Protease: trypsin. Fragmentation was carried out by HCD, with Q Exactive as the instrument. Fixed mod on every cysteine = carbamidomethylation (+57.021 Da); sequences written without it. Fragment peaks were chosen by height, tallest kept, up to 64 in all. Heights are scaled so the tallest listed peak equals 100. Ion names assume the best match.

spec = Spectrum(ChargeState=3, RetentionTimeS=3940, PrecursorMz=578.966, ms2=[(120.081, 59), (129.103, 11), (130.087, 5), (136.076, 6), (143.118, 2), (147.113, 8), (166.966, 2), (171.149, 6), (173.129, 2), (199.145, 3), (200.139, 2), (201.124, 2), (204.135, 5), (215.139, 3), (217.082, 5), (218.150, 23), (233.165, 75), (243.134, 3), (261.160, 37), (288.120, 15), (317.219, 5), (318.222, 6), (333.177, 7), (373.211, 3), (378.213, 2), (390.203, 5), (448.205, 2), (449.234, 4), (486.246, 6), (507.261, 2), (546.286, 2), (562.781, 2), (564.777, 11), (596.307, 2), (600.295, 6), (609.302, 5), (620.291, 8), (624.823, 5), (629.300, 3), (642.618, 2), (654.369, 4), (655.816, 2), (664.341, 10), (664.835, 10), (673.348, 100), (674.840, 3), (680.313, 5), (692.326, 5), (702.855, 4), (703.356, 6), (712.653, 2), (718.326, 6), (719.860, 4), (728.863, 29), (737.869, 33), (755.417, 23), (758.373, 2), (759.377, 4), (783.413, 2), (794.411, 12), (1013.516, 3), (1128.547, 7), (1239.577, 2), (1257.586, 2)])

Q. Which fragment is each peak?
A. 147.11 y1 +K, 218.15 y2 +A, 333.18 y3 +D, 448.21 y4 +D, 692.33 y6 +PF, 596.31 y10(2+), 624.82 y11(2+) +G, 673.35 y12(2+) +P, 737.87 y13(2+) +Q(+0.98), 794.41 y14(2+) +L, 261.16 b2 +FL, 390.20 b3 +Q(+0.98), 129.10 y1-H2O, 130.09 y1-NH3, 200.14 y2-H2O, 201.12 y2-NH3, 664.34 y12-H2O(2+), 664.84 y12-NH3(2+), 728.86 y13-H2O(2+), 449.23 b8-H2O(2+), 233.17 a2, 215.14 internal-LQ(+0.98)-CO, 243.13 internal-LQ(+0.98), 654.37 internal-PGSQRK, 120.08 imm(F)

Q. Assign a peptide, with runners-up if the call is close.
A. FLQ(+0.98)PGSQRKPFDDAK, probability 0.99

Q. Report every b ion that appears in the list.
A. b2 and b3.

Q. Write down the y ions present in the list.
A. y1, y2, y3, y4, y6, y10, y11, y12, y13 and y14.